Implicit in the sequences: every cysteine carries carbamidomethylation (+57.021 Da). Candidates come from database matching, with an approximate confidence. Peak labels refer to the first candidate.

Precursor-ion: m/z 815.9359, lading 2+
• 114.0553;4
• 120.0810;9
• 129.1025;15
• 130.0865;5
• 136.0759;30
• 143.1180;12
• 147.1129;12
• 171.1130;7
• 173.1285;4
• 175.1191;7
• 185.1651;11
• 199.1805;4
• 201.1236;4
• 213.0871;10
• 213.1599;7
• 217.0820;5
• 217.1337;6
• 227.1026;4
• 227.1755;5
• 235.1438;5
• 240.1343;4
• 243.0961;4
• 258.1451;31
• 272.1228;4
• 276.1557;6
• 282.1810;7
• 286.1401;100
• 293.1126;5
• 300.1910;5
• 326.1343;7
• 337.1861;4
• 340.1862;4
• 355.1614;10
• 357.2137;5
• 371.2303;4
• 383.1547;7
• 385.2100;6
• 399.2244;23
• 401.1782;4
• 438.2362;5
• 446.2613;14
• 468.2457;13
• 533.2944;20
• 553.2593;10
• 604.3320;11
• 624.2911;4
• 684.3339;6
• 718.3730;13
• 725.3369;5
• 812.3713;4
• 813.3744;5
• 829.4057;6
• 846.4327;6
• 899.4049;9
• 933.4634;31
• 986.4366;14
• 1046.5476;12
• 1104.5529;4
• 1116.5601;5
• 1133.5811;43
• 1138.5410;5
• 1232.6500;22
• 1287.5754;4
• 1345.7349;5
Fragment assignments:
ion	m/z
y1	147.1129
y2	276.1557
y4	446.2613
y5	533.2944
y6	604.3320
y7	718.3730
y8	846.4327
y9	933.4634
y10	1046.5476
y11	1133.5811
y12	1232.6500
y13	1345.7349
b3	286.1401
b4	399.2244
y1-H2O	129.1025
y1-NH3	130.0865
y3-H2O	371.2303
y8-NH3	829.4057
y11-NH3	1116.5601
a3	258.1451
internal GI-CO	143.1180
internal GI	171.1130
internal SL-CO	173.1285
internal IV-CO	185.1651
internal II-CO	199.1805
internal SL	201.1236
internal IV	213.1599
internal II	227.1755
internal IVS-H2O	282.1810
internal IVS	300.1910
internal SQNA	401.1782
What it could be:
1. DGIIVSLSQNASGLEK | near certain, 99%
Calculated mass: 1629.8574 Da; Explained intensity: 67%; Bond coverage: 12 of 15; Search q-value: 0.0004

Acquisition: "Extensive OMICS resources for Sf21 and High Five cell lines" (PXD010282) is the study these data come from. The study's record names Spodoptera frugiperda and Trichoplusia ni. Sample conditions: strain: Sf21; material: cells; extract: tryptic peptides, high pH reversed-phase prefractionated; method: MaxQuant Andromeda peak list, HCD FTMS. Digestion was done with trypsin. Multiply charged fragments may be listed at their singly charged m/z, since the data were charge-deconvoluted.